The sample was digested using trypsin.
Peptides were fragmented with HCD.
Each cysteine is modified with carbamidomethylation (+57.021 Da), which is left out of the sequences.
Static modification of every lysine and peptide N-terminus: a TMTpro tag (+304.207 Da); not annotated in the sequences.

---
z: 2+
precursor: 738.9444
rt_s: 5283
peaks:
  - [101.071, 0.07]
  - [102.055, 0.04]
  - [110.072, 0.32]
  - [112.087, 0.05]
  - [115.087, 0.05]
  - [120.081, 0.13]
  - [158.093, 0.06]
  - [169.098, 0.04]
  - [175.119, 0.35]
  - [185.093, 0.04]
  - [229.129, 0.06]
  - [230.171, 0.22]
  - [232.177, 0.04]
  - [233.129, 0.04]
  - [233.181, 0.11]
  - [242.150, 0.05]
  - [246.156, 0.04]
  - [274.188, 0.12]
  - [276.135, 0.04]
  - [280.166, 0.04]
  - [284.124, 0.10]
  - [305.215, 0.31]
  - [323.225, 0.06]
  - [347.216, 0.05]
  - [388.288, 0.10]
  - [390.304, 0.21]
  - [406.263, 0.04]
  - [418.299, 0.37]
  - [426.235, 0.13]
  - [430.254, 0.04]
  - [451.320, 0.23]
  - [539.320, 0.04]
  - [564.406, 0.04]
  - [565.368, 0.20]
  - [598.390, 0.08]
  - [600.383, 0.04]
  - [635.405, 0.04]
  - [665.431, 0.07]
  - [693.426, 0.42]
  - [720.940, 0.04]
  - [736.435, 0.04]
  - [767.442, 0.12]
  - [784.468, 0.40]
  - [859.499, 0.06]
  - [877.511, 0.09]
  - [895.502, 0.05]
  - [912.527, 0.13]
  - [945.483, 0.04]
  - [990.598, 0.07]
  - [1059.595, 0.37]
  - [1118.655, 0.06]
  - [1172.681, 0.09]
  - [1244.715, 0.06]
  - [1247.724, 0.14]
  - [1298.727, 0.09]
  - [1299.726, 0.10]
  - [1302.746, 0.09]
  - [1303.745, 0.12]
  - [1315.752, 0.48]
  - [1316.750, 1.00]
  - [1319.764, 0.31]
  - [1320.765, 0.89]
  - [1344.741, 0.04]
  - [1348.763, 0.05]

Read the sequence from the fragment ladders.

Precursor m/z = 738.9444, charge = 2+, neutral mass = 1475.874 Da.

y series | from C-terminus | start H2O + H+ (19.018):
y1 175.119: +156.101 = R
y2 246.156: +71.037 = A
y? 600.383: +354.227 = residues not identified by this step
y? 784.468: +184.085 = a gap that may be P + S (this step gives no order)
y? 912.527: +128.059 = Q
y? 1059.595: +147.068 = F
Remaining mass between the last y ion and MH+: 417.29 = L/I with the terminal +304.21

b series from the N-terminal end, starting value H+ (1.007):
b1 418.299: +417.292 = L/I with the terminal +304.21
b2 565.368: +147.069 = F
b3 693.426: +128.058 = Q
b5 877.511: +184.085 = a gap that may be P + S (this step gives no order)
b6 990.598: +113.087 = L/I
b7 1118.655: +128.057 = Q
What is left from the last b ion to MH+ less water: 340.22 = residues not identified by this step

Between the cleavages of b 1118.655 and y 246.156, by the precursor mass: 113.08 = L/I

Sequence with mass gaps: LFQ<184.085>LQLAR. L stands for leucine or isoleucine, which have the same mass.

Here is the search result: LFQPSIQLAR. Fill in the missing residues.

PS accounts for the 184.085 gap (calc. 184.085).
The peptide's calculated mass is 1475.878 Da.

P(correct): 99%
Assignments: 101.07 is immonium Q, 112.09 is immonium R-NH3, 120.08 is immonium F, 158.09 is y1-NH3, 175.12 is y1, 229.13 is y2-NH3, 246.16 is y2, 305.22 is cleaved tag, 390.30 is a1, 418.30 is b1, 426.24 is internal QPSI, 539.32 is internal PSIQL, 565.37 is b2, 600.38 is y5, 665.43 is a3, 693.43 is b3, 767.44 is y7-NH3, 784.47 is y7, 859.50 is b5-H2O, 877.51 is b5, 895.50 is y8-NH3, 912.53 is y8, 990.60 is b6, 1059.60 is y9, 1118.66 is b7